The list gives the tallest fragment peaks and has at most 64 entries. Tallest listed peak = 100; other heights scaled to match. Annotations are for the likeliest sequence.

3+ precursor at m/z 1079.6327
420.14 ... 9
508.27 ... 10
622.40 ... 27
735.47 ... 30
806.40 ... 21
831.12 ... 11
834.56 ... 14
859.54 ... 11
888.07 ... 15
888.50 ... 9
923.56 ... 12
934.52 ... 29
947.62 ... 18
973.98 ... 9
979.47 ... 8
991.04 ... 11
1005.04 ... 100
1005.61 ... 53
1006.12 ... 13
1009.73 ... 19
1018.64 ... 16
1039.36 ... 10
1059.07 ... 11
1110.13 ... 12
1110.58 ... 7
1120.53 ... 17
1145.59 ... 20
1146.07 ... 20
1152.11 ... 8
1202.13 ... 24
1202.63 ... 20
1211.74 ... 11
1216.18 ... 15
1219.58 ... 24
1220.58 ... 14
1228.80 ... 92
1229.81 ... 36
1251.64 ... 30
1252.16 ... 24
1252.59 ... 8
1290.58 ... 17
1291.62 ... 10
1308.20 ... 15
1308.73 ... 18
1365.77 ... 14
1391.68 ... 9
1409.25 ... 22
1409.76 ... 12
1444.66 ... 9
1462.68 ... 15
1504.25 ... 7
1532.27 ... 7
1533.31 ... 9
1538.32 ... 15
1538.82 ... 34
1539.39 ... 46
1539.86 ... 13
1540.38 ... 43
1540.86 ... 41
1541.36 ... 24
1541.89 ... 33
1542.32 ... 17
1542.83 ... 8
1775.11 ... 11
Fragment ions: 508.27 [y2] | 622.40 [y3] | 735.47 [y4] | 834.56 [y5] | 947.62 [y6] | 1018.64 [y7] | 1228.80 [y9] | 831.12 [y10^2] | 859.54 [y11^2] | 1775.11 [y12] | 888.07 [y12^2] | 923.56 [y13^2] | 973.98 [y14^2] | 1009.73 [y15^2] | 1059.07 [y16^2] | 1152.11 [y17^2] | 1216.18 [y19^2] | 1409.25 [y23^2] | 420.14 [b1] | 806.40 [b5] | 934.52 [b7] | 1120.53 [b8] | 1219.58 [b9] | 1290.58 [b10] | 1391.68 [b11] | 1462.68 [b12] | 1005.04 [b15^2] | 1110.13 [b17^2] | 1145.59 [b18^2] | 1202.13 [b19^2] | 1251.64 [b20^2] | 1308.73 [b21^2] | 1365.77 [b22^2] | 1211.74 [y9-17] | 1220.58 [b9 13C] | 1229.81 [y9 13C] | 1291.62 [b10 13C]
Call: [TMTpro]-DGSIEGAWVATAGGK[TMTpro]PLALVINGK[TMTpro] (0.99)
PTMs: a TMTpro tag on the N-terminus, a TMTpro tag on K15 and a TMTpro tag on K24 | Elemental formula: C128[13C]21H245N31[15N]6O41 | Precursor error: +0.4 ppm | Intensity explained: 60% | Bonds covered: 17 of 23 | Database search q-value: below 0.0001 | Source protein: Putative membrane protein (KY5_4427c, A0A291QDB9) | Protein positions: 54-77 | Residues whose order the peaks leave open: G2-E5, G6-A7, P16-L17, G23-K24

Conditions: Species: Streptomyces formicae. For digestion, trypsin was used. The fragmentation method was CID, and the measurements were made on Orbitrap Eclipse. Fragments were measured at unit resolution, so match them within 0.5 m/z.